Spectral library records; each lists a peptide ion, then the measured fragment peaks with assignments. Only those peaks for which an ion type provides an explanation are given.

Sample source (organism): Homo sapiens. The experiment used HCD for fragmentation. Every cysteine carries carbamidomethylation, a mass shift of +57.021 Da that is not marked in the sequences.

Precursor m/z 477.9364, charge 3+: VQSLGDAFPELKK
120.081	100	Imm-F
129.102	20	y1-H2O
130.086	9	y1-NH3
147.113	16	y1
173.128	41	int SL-CO
199.108	4	int PE-CO
201.123	12	int SL
211.108	7	b2-NH3
227.103	9	int PE
228.134	18	b2
242.186	9	int LK
244.094	4	int GDA
275.208	11	y2
286.140	4	int LGD
315.167	4	b3
340.187	13	int PEL
373.172	4	int SLGD
388.291	10	y3
468.282	8	int PELK
517.332	4	y4
614.387	65	y5
761.457	8	y6
832.493	10	y7
1004.540	23	y9
Confidence: very high, 99%

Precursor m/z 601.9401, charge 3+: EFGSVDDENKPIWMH
110.072	35	Imm-H
120.081	64	Imm-F
156.077	100	y1
159.092	8	Imm-W
249.123	56	a2
259.109	46	b2-H2O
277.119	7	b2
287.118	22	y2
397.224	22	int PIW
403.160	9	b4-H2O
473.199	26	y3
528.266	17	int PIWM
586.287	7	y4
642.794	34	y10++
683.334	49	y5
692.325	8	y11++
692.828	8	y11++ iso1
764.356	7	y13++
Confidence: very high, 99%

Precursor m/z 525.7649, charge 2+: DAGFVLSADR
120.081	48	Imm-F
159.076	46	a2
173.128	6	int LS-CO
175.119	35	y1
177.102	17	int GF-CO
187.071	46	b2
201.123	4	int LS
205.097	11	int GF
219.149	8	int FV-CO
244.093	69	b3
247.144	4	int FV
273.119	5	y2-NH3
276.134	5	int AGF
304.165	7	int GFV
361.183	9	y3
363.166	27	a4
391.160	26	b4
448.215	47	y4
490.226	6	b5
561.299	100	y5
660.367	88	y6
807.435	12	y7
864.460	37	y8
Confidence: very high, 99%